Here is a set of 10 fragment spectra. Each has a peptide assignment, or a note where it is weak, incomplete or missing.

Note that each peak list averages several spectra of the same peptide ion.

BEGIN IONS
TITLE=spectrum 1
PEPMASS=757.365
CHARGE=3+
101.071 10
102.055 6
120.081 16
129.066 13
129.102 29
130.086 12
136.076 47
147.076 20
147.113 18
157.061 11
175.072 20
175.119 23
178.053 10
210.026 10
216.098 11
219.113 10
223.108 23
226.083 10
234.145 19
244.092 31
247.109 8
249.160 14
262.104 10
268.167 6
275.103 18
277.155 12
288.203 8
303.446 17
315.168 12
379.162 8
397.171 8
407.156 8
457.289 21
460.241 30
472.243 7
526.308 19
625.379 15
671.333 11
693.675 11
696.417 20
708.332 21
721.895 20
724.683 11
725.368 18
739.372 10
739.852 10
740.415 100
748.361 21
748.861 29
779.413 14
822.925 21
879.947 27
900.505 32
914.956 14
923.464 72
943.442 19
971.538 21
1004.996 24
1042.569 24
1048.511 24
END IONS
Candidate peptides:
* SSSYSNSDGSQKAAGFAVTHIR [99%]
Modified residues: none | Calculated monoisotopic mass: 2269.0723 Da | Order not fixed by the main ion series: G9-K12, G15-F16, T19-H20
Assigned peaks:
| m/z | ion |
|---|---|
| 923.464 | y18++ |
| 136.076 | immonium Y |
| 900.505 | y8 |
| 244.092 | b3-H2O |
| 879.947 | y17++ |
| 1004.996 | y19++ |
| 1042.569 | y10 |
| 175.119 | y1 |
| 822.925 | y16++ |
| 971.538 | y9 |
| 147.076 | a2 |
| 721.895 | y14++ |
| 175.072 | b2 |
| 696.417 | y6 |
| 526.308 | y4 |
| 120.081 | immonium F |
| 625.379 | y5 |
| 779.413 | y15++ |
| 914.956 | y18-NH3++ |
| 129.066 | internal AG |
| 157.061 | b2-H2O |
| 216.098 | internal SQ |
| 101.071 | immonium Q |
| 262.104 | b3 |
| 219.113 | internal FA |
| 407.156 | b4-H2O |
| 288.203 | y2 |

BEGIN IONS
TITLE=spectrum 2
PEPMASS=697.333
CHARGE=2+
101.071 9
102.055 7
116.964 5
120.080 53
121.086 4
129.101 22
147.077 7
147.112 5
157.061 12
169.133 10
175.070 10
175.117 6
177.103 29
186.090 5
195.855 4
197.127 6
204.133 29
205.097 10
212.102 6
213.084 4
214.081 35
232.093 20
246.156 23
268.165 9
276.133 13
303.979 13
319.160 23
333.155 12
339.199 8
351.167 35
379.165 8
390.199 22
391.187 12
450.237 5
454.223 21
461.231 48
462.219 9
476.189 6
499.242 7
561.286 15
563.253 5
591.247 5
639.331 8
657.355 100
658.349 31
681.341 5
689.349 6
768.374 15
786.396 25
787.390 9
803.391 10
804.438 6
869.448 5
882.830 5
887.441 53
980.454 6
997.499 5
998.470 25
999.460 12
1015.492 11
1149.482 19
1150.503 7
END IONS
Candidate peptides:
* SSGFQTEPVAADGK [99%]
Modified residues: none | Calculated monoisotopic mass: 1392.6521 Da | From protein: Outer membrane protein assembly factor BamB (bamB, P77774) | Order not fixed by the main ion series: P8-V9
Assigned peaks:
| m/z | ion |
|---|---|
| 657.355 | y7 |
| 887.441 | y9 |
| 120.080 | immonium F |
| 461.231 | y5 |
| 351.167 | a4 |
| 214.081 | b3-H2O |
| 658.349 | y7 isotope |
| 177.103 | internal GF-CO |
| 204.133 | y2 |
| 998.470 | y10-NH3 |
| 786.396 | y8 |
| 319.160 | y3 |
| 390.199 | y4 |
| 129.101 | y1-H2O |
| 454.223 | internal PVAAD |
| 232.093 | b3 |
| 768.374 | y8-H2O |
| 276.133 | internal FQ |
| 333.155 | internal GFQ |
| 157.061 | b2-H2O |
| 999.460 | y10-NH3 isotope |
| 1015.492 | y10 |
| 205.097 | internal GF |
| 175.070 | b2 |
| 169.133 | internal PV-CO |
| 101.071 | immonium Q |
| 268.165 | internal PVA |
| 787.390 | y8 isotope |
| 379.165 | b4 |
| 639.331 | y7-H2O |
| 339.199 | internal PVAA |
| 499.242 | y10-H2O++ |
| 102.055 | immonium E |
| 147.077 | a2 |
| 197.127 | internal PV |
| 997.499 | y10-H2O |
| 147.112 | y1 |
| 591.247 | b6-NH3 |
| 869.448 | y9-H2O |
| 121.086 | immonium F isotope |

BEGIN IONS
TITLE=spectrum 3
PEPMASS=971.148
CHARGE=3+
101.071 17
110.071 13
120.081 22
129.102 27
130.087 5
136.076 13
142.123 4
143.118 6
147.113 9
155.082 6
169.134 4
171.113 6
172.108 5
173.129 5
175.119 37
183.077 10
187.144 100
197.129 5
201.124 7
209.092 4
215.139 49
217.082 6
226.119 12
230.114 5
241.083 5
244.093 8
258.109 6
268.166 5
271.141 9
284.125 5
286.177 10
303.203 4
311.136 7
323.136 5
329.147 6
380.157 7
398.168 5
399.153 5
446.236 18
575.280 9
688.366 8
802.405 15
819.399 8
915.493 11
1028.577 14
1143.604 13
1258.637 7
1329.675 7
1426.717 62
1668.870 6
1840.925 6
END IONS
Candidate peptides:
* TIAQAQEESLGDNKPADDLLNLEGVDR [99%]
Modified residues: none | Calculated monoisotopic mass: 2910.4207 Da | From protein: Transcription termination/antitermination protein NusA (nusA, P0AFF6) | Order not fixed by the main ion series: T1-I2, Q4-L10, G11-D12, N13-K14, G24-D26
Assigned peaks:
| m/z | ion |
|---|---|
| 187.144 | a2 |
| 1426.717 | y13 |
| 215.139 | b2 |
| 175.119 | y1 |
| 446.236 | y4 |
| 101.071 | immonium Q |
| 802.405 | y7 |
| 1028.577 | y9 |
| 1143.604 | y10 |
| 915.493 | y8 |
| 286.177 | b3 |
| 575.280 | y5 |
| 271.141 | internal AQA |
| 688.366 | y6 |
| 201.124 | internal SL |
| 1258.637 | y11 |
| 311.136 | internal AQE-H2O |
| 1329.675 | y12 |
| 217.082 | internal ES |
| 1840.925 | y17 |
| 1668.870 | y15 |
| 258.109 | internal QE |
| 329.147 | internal AQE |
| 143.118 | internal LG-CO |
| 171.113 | internal LG |
| 197.129 | b2-H2O |
| 284.125 | internal PAD |
| 230.114 | internal QE-CO |
| 399.153 | internal PADD |
| 173.129 | internal SL-CO |
| 268.166 | b3-H2O |

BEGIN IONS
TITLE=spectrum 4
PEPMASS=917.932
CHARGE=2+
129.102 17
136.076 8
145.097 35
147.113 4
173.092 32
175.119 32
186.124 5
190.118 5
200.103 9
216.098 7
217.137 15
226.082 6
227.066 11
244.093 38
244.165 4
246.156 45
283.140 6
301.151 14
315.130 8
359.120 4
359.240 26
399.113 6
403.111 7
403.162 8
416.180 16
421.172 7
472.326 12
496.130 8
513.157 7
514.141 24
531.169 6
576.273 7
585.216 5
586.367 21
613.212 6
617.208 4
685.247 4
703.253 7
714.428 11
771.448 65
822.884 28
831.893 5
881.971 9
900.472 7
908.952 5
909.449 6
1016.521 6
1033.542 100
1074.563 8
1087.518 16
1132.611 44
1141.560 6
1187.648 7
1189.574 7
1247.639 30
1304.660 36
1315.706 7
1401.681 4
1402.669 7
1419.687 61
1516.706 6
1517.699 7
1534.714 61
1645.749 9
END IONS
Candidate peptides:
* TAQDN[Deamidated]GDVDFGQNLIAR [99%]
Modified residues: deamidation on N5 | Calculated monoisotopic mass: 1833.8493 Da | From protein: Uncharacterized protein YcbX (ycbX, P75863) | Order not fixed by the main ion series: T1-A2, D9-F10
Assigned peaks:
| m/z | ion |
|---|---|
| 1033.542 | y9 |
| 771.448 | y7 |
| 1534.714 | y14 |
| 1419.687 | y13 |
| 246.156 | y2 |
| 1132.611 | y10 |
| 244.093 | internal QD |
| 1304.660 | y12 |
| 145.097 | a2 |
| 173.092 | b2 |
| 175.119 | y1 |
| 1247.639 | y11 |
| 822.884 | y15-H2O++ |
| 359.240 | y3 |
| 586.367 | y5 |
| 416.180 | b4 |
| 301.151 | b3 |
| 472.326 | y4 |
| 714.428 | y6 |
| 1645.749 | y15-NH3 |
| 200.103 | internal AQ |
| 315.130 | internal AQD |
| 403.111 | internal DN[Deamidated]GD |
| 1517.699 | y14-NH3 |
| 703.253 | b7 |
| 216.098 | internal QD-CO |
| 1402.669 | y13-NH3 |
| 1516.706 | y14-H2O |
| 1016.521 | y9-NH3 |
| 283.140 | b3-H2O |
| 831.893 | y15++ |
| 1401.681 | y13-H2O |
| 359.120 | internal QDN[Deamidated] |
| 685.247 | b7-H2O |

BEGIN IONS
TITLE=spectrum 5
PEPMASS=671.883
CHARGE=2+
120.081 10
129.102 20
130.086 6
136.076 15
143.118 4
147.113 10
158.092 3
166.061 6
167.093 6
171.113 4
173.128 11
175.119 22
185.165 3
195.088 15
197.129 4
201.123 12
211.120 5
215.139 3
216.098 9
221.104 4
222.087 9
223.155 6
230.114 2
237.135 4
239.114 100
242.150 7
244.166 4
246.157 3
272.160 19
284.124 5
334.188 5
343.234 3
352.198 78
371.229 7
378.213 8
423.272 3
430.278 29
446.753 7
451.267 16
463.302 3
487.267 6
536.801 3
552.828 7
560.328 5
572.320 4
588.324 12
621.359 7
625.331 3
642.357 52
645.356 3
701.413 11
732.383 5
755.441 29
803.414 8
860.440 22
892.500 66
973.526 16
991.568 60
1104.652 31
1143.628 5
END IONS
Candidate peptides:
* THIVHLPDAIAR [99%]
Modified residues: none | Calculated monoisotopic mass: 1341.7517 Da | From protein: Trehalose-6-phosphate phosphatase (otsB, P31678) | Order not fixed by the main ion series: P7-D8, A9-I10
Assigned peaks:
| m/z | ion |
|---|---|
| 239.114 | b2 |
| 352.198 | b3 |
| 892.500 | y8 |
| 991.568 | y9 |
| 642.357 | y6 |
| 1104.652 | y10 |
| 755.441 | y7 |
| 430.278 | y4 |
| 175.119 | y1 |
| 451.267 | b4 |
| 588.324 | b5 |
| 701.413 | b6 |
| 446.753 | y8++ |
| 621.359 | y11++ |
| 552.828 | y10++ |
| 284.124 | internal PDA |
| 560.328 | a5 |
| 211.120 | a2 |
| 334.188 | b3-H2O |
| 237.135 | internal VH |
| 221.104 | b2-H2O |
| 625.331 | y6-NH3 |
| 423.272 | a4 |
| 158.092 | y1-NH3 |
| 463.302 | internal IVHL |
| 246.157 | y2 |

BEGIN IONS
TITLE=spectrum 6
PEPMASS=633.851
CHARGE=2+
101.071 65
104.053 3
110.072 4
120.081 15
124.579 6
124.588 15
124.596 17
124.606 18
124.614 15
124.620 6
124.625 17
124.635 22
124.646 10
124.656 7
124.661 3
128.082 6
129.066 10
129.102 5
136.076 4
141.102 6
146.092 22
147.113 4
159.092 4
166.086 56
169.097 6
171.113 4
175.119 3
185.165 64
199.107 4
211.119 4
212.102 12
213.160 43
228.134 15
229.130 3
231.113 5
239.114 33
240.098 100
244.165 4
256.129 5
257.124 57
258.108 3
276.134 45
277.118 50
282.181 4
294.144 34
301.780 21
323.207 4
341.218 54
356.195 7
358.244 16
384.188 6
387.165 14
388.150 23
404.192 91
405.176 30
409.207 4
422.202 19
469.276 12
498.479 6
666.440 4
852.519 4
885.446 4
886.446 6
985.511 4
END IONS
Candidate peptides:
* TPTDWHLLRK [90%]
Modified residues: none | Calculated monoisotopic mass: 1265.6881 Da | From protein: Universal stress protein E (uspE, P0AAC0) | Order not fixed by the main ion series: T1-P2, T3-D4, H6-R9
Assigned peaks:
| m/z | ion |
|---|---|
| 129.102 | y1-H2O |
| 110.072 | immonium H |
| 171.113 | a2 |
| 666.440 | y5 |
| 199.107 | b2 |
| 159.092 | immonium W |
| 852.519 | y6 |
| 147.113 | y1 |

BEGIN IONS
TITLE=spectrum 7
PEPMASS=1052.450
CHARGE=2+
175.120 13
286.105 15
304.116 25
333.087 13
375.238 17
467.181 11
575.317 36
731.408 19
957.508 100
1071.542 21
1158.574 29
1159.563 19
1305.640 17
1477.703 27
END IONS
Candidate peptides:
* STDYC[Carbamidomethyl]GDFSNPEGVAETVR [99%]
Modified residues: carbamidomethylation on C5 | Calculated monoisotopic mass: 2102.8851 Da | From protein: dTDP-4-dehydrorhamnose reductase (rfbD, P37760) | Order not fixed by the main ion series: S1-D3, G6-D7, P11-E12, G13-V14, A15-E16, T17-V18
Assigned peaks:
| m/z | ion |
|---|---|
| 957.508 | y9 |
| 575.317 | y5 |
| 1158.574 | y11 |
| 1477.703 | y14 |
| 304.116 | b3 |
| 1071.542 | y10 |
| 1159.563 | y11 isotope |
| 731.408 | y7 |
| 375.238 | y3 |
| 1305.640 | y12 |
| 286.105 | b3-H2O |
| 175.120 | y1 |
| 333.087 | internal C[Carbamidomethyl]GD |
| 467.181 | b4 |

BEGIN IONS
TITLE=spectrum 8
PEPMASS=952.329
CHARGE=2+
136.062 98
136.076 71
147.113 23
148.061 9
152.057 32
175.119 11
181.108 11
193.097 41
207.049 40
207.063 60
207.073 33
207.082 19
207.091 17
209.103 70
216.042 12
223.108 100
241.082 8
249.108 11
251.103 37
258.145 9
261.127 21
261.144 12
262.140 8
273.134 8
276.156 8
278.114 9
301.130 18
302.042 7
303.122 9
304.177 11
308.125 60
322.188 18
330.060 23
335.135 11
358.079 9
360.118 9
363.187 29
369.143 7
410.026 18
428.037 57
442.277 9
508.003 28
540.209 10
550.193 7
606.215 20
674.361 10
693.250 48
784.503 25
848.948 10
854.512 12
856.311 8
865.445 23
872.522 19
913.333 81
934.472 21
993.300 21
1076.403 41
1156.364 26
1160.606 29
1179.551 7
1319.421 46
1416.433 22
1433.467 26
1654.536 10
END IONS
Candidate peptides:
* SYGYNY[Phospho]YGYSY[Phospho]SEK [50%]
* SYGYNYY[Phospho]GYSY[Phospho]SEK [45%]
The fragments leave the site open.
From protein: Tyrosine-protein kinase etk (etk, P38134)
Assigned peaks for the leading candidate:
| m/z | ion |
|---|---|
| 223.108 | a2 |
| 913.333 | y7 |
| 136.076 | immonium Y |
| 308.125 | b3 |
| 693.250 | y5 |
| 1319.421 | y9 |
| 1076.403 | y8 |
| 251.103 | b2 |
| 363.187 | y3 |
| 1433.467 | y10 |
| 147.113 | y1 |
| 1416.433 | y10-NH3 |
| 606.215 | y4 |
| 216.042 | immonium Y(ph) |
| 335.135 | internal GYN |
| 258.145 | y2-H2O |
| 856.311 | y6 |
| 276.156 | y2 |

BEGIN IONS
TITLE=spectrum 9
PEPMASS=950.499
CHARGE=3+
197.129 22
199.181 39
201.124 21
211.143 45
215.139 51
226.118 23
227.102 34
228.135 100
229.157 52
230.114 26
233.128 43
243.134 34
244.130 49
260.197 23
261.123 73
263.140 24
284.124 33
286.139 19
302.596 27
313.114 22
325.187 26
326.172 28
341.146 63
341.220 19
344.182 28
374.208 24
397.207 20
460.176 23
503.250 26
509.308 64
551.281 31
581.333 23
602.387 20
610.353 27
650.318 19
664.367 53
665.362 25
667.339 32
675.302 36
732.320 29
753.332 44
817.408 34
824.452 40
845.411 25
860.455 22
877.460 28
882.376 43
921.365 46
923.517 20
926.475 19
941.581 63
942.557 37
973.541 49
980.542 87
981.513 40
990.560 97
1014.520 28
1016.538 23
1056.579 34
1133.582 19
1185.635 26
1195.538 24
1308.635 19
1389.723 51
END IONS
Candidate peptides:
* TSGLLGEQYLALN[Deamidated]VGFEDPELGTAILK [90%]
Modified residues: deamidation on N13 | Calculated monoisotopic mass: 2848.4746 Da | From protein: Intermembrane phospholipid transport system binding protein MlaD (mlaD, P64604) | Order not fixed by the main ion series: T1-A11, L12-V14, G15-F16, E17-L21, G22-I25, L26-K27
Assigned peaks:
| m/z | ion |
|---|---|
| 1389.723 | y13 |
| 1185.635 | y11 |
| 260.197 | y2 |
| 602.387 | y6 |
| 1133.582 | b11 |

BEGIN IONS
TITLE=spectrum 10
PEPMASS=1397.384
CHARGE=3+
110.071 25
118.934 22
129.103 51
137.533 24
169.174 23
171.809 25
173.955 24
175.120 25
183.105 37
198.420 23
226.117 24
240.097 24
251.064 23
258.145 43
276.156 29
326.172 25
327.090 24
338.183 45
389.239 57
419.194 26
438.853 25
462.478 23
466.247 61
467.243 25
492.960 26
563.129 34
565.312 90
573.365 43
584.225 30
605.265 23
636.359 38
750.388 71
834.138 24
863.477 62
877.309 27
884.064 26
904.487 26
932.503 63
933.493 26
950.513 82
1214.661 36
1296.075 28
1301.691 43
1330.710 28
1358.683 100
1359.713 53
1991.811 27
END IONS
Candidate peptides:
* TVHQVANLSPQTVEQNAAIFAEAEGLLGSNENVNAALLEK [90%]
Modified residues: none | Calculated monoisotopic mass: 4189.1291 Da | From protein: Glyoxylate/hydroxypyruvate reductase B (ghrB, P37666) | Order not fixed by the main ion series: T1-H3, P10-L27, N30-A35, A36-L37, E39-K40
Assigned peaks:
| m/z | ion |
|---|---|
| 1358.683 | y13 |
| 565.312 | b5 |
| 950.513 | b9 |
| 750.388 | b7 |
| 932.503 | b9-H2O |
| 863.477 | b8 |
| 466.247 | b4 |
| 389.239 | y3 |
| 129.103 | y1-H2O |
| 338.183 | b3 |
| 1301.691 | y12 |
| 573.365 | y5 |
| 258.145 | y2-H2O |
| 636.359 | b6 |
| 1214.661 | y11 |
| 276.156 | y2 |
| 419.194 | internal FAEA |
| 933.493 | b9-NH3 |
| 467.243 | b9-NH3++ |
| 110.071 | immonium H |
| 226.117 | internal PQ |

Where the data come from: The analysed material came from Escherichia coli. Peptide fragmentation: HCD.